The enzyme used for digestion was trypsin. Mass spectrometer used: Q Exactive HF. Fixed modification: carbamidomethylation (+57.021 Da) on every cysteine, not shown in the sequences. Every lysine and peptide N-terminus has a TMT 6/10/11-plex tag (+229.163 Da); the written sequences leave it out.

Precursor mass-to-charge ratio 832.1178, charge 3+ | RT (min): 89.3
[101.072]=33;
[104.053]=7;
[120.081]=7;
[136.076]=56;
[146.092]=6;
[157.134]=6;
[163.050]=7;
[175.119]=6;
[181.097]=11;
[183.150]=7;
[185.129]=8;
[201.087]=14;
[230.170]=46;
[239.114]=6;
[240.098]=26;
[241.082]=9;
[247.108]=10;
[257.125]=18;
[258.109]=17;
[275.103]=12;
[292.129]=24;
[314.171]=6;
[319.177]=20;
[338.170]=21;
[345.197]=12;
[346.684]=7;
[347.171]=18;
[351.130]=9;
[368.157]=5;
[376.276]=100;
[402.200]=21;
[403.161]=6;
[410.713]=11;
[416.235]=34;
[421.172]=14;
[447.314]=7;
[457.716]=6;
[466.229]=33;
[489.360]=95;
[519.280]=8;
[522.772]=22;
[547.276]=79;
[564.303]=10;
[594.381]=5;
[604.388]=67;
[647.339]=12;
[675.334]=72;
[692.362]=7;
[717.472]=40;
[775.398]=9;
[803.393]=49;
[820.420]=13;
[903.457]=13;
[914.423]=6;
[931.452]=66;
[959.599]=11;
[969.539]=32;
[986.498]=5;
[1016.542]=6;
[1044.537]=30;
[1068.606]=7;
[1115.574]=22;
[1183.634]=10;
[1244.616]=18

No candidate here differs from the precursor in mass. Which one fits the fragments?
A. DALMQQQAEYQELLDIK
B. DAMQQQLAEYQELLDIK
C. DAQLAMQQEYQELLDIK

Candidate B: DAMQQQLAEYQELLDIK.

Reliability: 99%
Annotated peaks:
mz,ion
101.072,immonium Q
104.053,immonium M
136.076,immonium Y
157.134,internal LA-CO
185.129,internal LA
201.087,internal AE
230.170,intact tag
240.098,internal QE-H2O
257.125,internal QQ
258.109,internal QE
292.129,internal YQ
314.171,internal LAE
345.197,b1
376.276,y1
403.161,internal EYQ-H2O
416.235,b2
421.172,internal EYQ
489.360,y2
519.280,a3
547.276,b3
604.388,y3
647.339,a4
675.334,b4
717.472,y4
775.398,a5
803.393,b5
903.457,a6
914.423,b6-NH3
931.452,b6
959.599,y6
1016.542,a7
1044.537,b7
1115.574,b8
1244.616,b9